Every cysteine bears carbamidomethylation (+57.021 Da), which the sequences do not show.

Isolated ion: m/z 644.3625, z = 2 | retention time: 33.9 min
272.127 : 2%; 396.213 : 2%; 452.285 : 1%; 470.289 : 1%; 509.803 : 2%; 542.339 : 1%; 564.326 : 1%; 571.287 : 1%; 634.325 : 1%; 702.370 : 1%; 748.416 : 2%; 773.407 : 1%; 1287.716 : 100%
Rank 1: AAELIAGPYRAR [60%]
Precursor neutral mass: 1286.710 Da
Annotated peaks:
272.127 → b3
702.370 → y6-NH3
773.407 → y7-NH3
564.326 → y10-H2O²⁺
1287.716 → precursor

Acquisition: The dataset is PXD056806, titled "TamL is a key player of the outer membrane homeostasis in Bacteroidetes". Sample from Flavobacterium johnsoniae. Sample details: medium: CYE medium. Protein digestion was performed with trypsin. Recorded on timsTOF Pro.